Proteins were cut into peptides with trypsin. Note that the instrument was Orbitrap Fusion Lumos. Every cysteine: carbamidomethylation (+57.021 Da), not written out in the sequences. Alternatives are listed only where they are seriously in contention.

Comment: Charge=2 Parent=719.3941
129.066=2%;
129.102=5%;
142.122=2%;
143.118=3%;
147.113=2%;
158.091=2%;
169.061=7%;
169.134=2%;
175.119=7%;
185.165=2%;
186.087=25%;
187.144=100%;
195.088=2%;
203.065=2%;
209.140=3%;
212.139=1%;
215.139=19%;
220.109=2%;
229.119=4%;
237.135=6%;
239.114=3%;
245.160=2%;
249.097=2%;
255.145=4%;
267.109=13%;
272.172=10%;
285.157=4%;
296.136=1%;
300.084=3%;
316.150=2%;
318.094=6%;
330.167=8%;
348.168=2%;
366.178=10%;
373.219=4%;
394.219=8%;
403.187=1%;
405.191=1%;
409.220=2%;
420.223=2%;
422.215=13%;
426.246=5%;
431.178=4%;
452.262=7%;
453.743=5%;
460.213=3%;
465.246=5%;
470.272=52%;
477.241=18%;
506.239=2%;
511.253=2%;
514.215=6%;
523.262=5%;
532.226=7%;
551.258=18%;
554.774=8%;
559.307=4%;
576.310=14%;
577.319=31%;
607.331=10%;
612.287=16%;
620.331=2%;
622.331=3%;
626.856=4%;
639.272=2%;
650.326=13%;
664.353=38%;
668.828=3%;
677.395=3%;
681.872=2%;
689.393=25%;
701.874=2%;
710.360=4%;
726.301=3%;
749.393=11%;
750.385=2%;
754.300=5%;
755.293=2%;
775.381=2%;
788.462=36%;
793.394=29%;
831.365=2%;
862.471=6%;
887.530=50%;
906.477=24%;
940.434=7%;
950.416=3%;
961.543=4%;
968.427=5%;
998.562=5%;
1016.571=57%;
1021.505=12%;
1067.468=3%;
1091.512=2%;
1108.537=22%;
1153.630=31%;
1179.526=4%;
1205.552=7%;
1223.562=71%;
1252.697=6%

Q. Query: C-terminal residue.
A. R, that is, arginine.

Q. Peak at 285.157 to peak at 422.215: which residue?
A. Here the gap is 137.058, a match for histidine (H) with its residue mass of 137.059.

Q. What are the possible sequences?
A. GQVHEVVLVGGSTR
Estimated confidence: high

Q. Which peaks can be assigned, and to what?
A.
y_10	1016.57
y_9	887.53
y_8	788.46
y_11	1153.63
y_11^2	577.32
b_2	186.09
y_7	689.39
y_5	477.24
b_5	551.26
y_6	576.31
b_4	422.22
b_6	650.33
b_7	749.39
int VHE	366.18
a_4	394.22
b_2-17	169.06
y_1	175.12
b_8	862.47
y_12	1252.70
int VHEV	465.25
y_10-18	998.56
a_5	523.26
y_12^2	626.86
b_3	285.16
b_9	961.54
a_6	622.33
y_5-17	460.21
int VHE-18	348.17
y_4	420.22
a_2	158.09
y_13-18^2	681.87
b_4-17	405.19
Probable co-eluting peptide: TIDSDLEGHPTPR (2+, m/z 719.35): b_2 215.14, y_2 272.17, b_3 330.17, y_3 373.22, y_4 470.27, b_5 532.23, y_5 607.33, y_6 664.35, y_7 793.39, y_8 906.48, b_9 968.43, y_9 1021.51, y_10 1108.54, y_11 1223.56